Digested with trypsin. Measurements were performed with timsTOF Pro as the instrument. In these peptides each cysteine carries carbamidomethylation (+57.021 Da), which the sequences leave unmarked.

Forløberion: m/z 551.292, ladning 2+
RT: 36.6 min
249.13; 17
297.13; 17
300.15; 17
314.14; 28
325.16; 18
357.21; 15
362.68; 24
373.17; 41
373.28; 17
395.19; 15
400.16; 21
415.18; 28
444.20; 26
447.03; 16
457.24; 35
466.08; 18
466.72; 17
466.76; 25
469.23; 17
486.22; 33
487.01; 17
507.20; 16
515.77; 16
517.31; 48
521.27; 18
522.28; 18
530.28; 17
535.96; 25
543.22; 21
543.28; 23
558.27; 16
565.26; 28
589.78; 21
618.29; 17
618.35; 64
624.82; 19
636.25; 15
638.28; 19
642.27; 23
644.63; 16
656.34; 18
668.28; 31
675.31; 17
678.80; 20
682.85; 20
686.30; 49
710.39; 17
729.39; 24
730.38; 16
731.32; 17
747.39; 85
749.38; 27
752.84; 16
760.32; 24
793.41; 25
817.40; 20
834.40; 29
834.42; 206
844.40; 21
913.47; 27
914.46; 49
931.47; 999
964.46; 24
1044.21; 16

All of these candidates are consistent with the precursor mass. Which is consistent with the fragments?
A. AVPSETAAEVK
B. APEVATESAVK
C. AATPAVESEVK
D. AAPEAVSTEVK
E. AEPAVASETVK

A; AVPSETAAEVK. Matched fragment ions of the b and y series: 7 for A, 1 for B, 1 for C, 1 for D and 1 for E.

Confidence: near certain, 99%
Explained peaks:
y(3)-H2O 357.21
internal ETAA 373.17
internal PSET 415.18
internal PSETA 486.22
y(10)^2 515.77
y(5) 517.31
y(6) 618.35
b(7) 656.34
y(7)-H2O 729.39
y(7) 747.39
y(8)-NH3 817.40
y(8) 834.42
y(9)-H2O 913.47
y(9)-NH3 914.46
y(9) 931.47